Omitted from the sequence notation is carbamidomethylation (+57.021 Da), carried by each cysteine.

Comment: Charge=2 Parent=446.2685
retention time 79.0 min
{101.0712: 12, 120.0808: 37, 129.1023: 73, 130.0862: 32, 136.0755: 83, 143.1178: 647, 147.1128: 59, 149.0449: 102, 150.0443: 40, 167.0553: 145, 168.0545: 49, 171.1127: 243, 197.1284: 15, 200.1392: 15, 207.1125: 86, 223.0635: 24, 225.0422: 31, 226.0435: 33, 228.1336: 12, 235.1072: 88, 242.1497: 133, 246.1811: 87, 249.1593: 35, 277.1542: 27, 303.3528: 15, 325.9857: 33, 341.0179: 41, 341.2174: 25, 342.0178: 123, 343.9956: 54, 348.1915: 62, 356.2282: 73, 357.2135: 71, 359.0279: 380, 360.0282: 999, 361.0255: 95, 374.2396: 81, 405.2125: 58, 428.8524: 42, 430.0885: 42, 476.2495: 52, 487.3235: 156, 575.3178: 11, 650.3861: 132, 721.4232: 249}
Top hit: GLAYIQVK, 99%
Molecular formula: C42H70N10O11
Precursor error: -0.1 ppm
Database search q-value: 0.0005
Protein: Aspartate--tRNA(Asp/Asn) ligase (aspS, B9L9Y6)
Protein positions: 352-359
Identified fragments: 101.0712 = imm. Q | 129.1023 = y(1)-H2O | 130.0862 = y(1)-NH3 | 136.0755 = imm. Y | 143.1178 = a(2) | 147.1128 = y(1) | 171.1127 = b(2) | 200.1392 = int(QV-CO) | 207.1125 = int(AY-CO) | 228.1336 = int(QV) | 235.1072 = int(AY) | 242.1497 = b(3) | 246.1811 = y(2) | 249.1593 = int(YI-CO) | 277.1542 = int(YI) | 341.2174 = int(IQV) | 348.1915 = int(LAY) | 356.2282 = y(3)-H2O | 357.2135 = y(3)-NH3 | 374.2396 = y(3) | 405.2125 = b(4) | 476.2495 = int(AYIQ) | 487.3235 = y(4) | 650.3861 = y(5) | 721.4232 = y(6)

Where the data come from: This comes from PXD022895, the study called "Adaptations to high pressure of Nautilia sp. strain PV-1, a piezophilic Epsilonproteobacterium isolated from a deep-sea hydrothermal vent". The specimen is from Nautilia sp. PV-1. Conditions of this sample: strain: PV-1; material: cells; genome: NZ_CP026530. Proteins were cut into peptides with trypsin. The spectra were recorded on Q Exactive HF.